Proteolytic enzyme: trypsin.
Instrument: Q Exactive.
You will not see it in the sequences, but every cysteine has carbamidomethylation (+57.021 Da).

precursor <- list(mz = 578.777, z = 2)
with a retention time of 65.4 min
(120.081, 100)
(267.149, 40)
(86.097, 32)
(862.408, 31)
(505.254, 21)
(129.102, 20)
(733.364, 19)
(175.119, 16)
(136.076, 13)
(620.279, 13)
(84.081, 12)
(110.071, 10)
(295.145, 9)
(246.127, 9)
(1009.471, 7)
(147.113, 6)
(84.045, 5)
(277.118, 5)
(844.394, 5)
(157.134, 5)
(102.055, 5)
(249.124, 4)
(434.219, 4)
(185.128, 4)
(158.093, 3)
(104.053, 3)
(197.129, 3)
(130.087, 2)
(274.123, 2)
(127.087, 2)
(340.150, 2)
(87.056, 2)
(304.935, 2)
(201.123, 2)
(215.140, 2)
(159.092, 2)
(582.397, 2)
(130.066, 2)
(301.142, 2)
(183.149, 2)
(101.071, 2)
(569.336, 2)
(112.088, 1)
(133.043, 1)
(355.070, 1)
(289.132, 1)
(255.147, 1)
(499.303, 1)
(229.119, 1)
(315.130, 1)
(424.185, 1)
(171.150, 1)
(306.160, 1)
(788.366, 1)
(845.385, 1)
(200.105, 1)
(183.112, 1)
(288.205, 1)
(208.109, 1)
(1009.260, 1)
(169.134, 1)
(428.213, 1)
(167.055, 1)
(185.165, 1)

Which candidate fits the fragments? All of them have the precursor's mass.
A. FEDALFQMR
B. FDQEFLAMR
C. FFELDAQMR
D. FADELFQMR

(C)

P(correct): 99%
Peak labels:
| m/z | ion |
|---|---|
| 84.045 | imm. E-H2O |
| 86.097 | imm. L/I |
| 101.071 | imm. Q |
| 102.055 | imm. E |
| 104.053 | imm. M |
| 112.088 | imm. R-NH3 |
| 120.081 | imm. F |
| 158.093 | y1-NH3 |
| 175.119 | y1 |
| 200.105 | int AQ |
| 201.123 | int LD-CO |
| 229.119 | int LD |
| 249.124 | int FE-CO |
| 267.149 | a2 |
| 277.118 | int FE |
| 289.132 | y2-NH3 |
| 295.145 | b2 |
| 306.160 | y2 |
| 315.130 | int DAQ |
| 424.185 | b3 |
| 428.213 | int LDAQ |
| 434.219 | y3 |
| 505.254 | y4 |
| 620.279 | y5 |
| 733.364 | y6 |
| 844.394 | y7-H2O |
| 845.385 | y7-NH3 |
| 862.408 | y7 |
| 1009.471 | y8 |